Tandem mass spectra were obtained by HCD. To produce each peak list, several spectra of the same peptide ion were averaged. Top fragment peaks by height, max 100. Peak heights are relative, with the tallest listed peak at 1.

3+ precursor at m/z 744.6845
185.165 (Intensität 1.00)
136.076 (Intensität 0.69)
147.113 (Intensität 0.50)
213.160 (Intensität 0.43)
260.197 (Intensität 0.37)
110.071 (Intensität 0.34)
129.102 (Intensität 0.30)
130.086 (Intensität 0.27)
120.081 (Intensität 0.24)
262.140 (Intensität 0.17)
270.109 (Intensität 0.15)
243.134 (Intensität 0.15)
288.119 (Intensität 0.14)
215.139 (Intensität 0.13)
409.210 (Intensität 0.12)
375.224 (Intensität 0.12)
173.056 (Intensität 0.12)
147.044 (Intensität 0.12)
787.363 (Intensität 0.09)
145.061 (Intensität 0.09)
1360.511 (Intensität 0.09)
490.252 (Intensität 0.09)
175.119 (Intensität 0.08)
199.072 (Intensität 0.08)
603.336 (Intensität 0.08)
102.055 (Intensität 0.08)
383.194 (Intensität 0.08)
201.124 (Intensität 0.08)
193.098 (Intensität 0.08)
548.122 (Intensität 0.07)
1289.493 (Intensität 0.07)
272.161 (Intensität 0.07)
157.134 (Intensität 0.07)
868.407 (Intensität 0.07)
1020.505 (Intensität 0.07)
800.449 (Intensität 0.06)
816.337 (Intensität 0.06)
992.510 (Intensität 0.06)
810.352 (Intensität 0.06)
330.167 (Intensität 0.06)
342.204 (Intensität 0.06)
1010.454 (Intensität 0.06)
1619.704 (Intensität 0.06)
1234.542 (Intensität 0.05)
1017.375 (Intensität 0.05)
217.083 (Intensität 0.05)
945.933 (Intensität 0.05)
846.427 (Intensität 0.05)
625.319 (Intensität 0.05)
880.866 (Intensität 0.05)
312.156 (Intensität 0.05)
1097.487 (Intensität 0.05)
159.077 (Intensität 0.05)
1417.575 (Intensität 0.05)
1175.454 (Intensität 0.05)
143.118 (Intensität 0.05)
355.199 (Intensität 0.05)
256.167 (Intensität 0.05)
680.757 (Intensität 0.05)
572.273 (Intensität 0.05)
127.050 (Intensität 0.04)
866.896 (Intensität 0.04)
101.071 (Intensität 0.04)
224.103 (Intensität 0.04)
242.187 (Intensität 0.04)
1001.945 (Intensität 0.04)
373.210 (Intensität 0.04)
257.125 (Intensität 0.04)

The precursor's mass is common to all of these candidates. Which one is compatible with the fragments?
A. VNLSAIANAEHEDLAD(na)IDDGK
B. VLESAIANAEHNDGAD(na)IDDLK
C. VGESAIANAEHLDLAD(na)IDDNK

Option B.

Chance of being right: 99%
Identified fragments: 185.165 a2 | 147.113 y1 | 213.160 b2 | 260.197 y2 | 110.071 immonium H | 129.102 y1-H2O | 130.086 y1-NH3 | 270.109 ESA-H2O internal | 243.134 LE internal | 288.119 ESA internal | 215.139 LE-CO internal | 375.224 y3 | 173.056 DG internal | 145.061 DG-CO internal | 490.252 y4 | 199.072 ES-H2O internal | 603.336 y5 | 102.055 immonium E | 272.161 SAI internal | 868.407 y8 | 810.352 y15++ | 330.167 LES internal | 342.204 b3 | 1010.454 y19++ | 1619.704 y15 | 1234.542 y11 | 217.083 ES internal | 945.933 y18++ | 625.319 b12++ | 312.156 LES-H2O internal | 1097.487 y10 | 159.077 SA internal | 1417.575 y13-NH3 | 256.167 AIA internal | 866.896 y16++ | 242.187 y2-H2O | 1001.945 y19-NH3++ | 257.125 ANA internal